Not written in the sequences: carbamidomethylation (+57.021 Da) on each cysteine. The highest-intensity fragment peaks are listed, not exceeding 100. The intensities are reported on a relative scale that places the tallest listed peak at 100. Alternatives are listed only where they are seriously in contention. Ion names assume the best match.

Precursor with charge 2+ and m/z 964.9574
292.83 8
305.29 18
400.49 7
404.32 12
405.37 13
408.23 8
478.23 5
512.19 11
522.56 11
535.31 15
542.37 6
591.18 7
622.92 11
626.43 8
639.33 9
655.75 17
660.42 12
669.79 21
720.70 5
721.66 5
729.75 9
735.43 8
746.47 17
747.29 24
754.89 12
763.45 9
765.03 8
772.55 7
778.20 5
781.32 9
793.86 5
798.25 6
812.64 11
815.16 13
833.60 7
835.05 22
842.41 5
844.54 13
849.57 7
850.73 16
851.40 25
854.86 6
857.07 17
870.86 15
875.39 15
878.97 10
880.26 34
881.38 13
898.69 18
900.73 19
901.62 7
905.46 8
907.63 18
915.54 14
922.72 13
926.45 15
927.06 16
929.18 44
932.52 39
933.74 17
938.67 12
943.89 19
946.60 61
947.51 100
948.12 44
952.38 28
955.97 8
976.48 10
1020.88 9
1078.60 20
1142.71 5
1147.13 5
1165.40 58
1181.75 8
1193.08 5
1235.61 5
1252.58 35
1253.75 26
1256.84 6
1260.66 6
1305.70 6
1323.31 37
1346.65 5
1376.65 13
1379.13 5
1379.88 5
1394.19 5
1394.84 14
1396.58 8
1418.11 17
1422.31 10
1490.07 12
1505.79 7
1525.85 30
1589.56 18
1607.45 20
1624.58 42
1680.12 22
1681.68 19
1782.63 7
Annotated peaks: 305.29 = y3 +GTK | 404.32 = y4 +V | 907.63 = y8 | 1078.60 = y10 +NG | 1165.40 = y11 +S | 1252.58 = y12 +S | 1323.31 = y13 +A | 1394.84 = y14 +A | 880.26 = y17(2+) +YNS | 929.18 = y18(2+) +V | 535.31 = b5 | 851.40 = b9 | 1396.58 = b14 | 1525.85 = b15 +E | 1624.58 = b16 +V | 1681.68 = b17 +G | 1782.63 = b18 +T | 1235.61 = y12-17 | 1305.70 = y13-18 | 1376.65 = y14-18 | 660.42 = b7-17 | 746.47 = b8-18 | 747.29 = b8-17 | 947.51 = b10-18 or y9-17 | 955.97 = precursor-18(2+) | 1253.75 = y12 isotope
Ranking: {"AVYNSAASSNGM(ox)NLEVGTK": "99%"}
Mods: oxidation on M12; Elemental formula: C79H129N23O31S; Calculated mass: 1927.8946 Da; Precursor mass error: +2.9 ppm; Intensity explained: 42%; Cleavages seen: 13 of 18; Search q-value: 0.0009; Protein match: Voltage-dependent ion-selective channel (M408DRAFT_69877, A0A0C2WQD4); Residues: 212-230; Species: Serendipita vermifera; Neutral mass: 1927.900 Da; Order not fixed by the main ion series: Y3-S5, N10-G11, M12-L14

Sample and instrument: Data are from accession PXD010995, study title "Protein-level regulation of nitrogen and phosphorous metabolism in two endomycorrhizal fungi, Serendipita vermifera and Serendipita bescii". Biological source: Serendipita vermifera MAFF 305830. Experimental condition: method: 2D LC-MS/MS, LTQ Orbitrap. Protein cleavage by trypsin. Fragment tolerance: 0.5 m/z.